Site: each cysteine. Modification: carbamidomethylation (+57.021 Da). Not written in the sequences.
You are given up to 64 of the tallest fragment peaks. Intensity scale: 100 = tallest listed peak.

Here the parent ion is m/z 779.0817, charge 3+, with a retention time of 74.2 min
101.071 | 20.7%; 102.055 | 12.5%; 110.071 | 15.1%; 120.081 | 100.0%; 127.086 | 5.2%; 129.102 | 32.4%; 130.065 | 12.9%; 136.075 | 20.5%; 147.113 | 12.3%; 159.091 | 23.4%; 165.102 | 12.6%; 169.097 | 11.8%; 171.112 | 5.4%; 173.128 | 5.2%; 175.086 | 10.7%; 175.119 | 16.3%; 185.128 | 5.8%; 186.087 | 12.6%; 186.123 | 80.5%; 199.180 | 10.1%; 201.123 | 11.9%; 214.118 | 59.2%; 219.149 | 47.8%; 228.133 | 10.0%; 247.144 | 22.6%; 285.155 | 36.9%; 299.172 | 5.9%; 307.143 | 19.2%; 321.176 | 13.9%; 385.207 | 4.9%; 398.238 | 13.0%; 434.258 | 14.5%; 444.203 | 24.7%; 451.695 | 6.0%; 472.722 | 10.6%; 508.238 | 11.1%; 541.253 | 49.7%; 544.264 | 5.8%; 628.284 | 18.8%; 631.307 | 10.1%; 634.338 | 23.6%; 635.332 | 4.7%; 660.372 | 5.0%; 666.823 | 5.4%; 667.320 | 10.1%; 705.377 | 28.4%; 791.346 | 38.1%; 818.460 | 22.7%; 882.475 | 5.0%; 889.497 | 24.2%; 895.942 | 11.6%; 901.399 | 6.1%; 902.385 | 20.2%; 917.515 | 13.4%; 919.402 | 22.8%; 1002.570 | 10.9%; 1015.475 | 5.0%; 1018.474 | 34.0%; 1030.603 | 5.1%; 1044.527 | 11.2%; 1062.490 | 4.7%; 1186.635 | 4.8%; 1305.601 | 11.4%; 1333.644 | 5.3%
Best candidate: NVAIFKLMISSIVQYSPHCK 0.99
Modified residues: only the fixed ones
Chemical formula: C106H171N27O28S2
Calculated mass: 2334.2228 Da
Precursor error: +0.2 ppm
Matched intensity: 58%
Cleavages seen: 12 of 19
From protein: L-lactate dehydrogenase A-like 6B (LDHAL6B, Q9BYZ2)
Residues: 162-181
Measured neutral mass: 2334.223 Da
Residues whose order the peaks leave open: N1-V2, F5-I9, S10-I12
Explained peaks: immonium Q 101.071 | immonium H 110.071 | immonium F 120.081 | y1-18 129.102 | immonium Y 136.075 | y1 147.113 | internal-VA 171.112 | internal-IS-28 173.128 | internal-AI 185.128 | a2 186.123 | internal-IS 201.123 | b2 214.118 | internal-VQ 228.133 | b3 285.155 | y2 307.143 | b4 398.238 | y3 444.203 | y7-17^2 451.695 | y4 541.253 | y5 628.284 | y6 791.346 | y7-18 901.399 | y7-17 902.385 | y7 919.402 | y8 1018.474 | b9 1030.603

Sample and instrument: Species sampled: Homo sapiens. Experimental condition: material: ejaculated spermatozoa. Protease for the digest: trypsin. Which fragmentation method? HCD.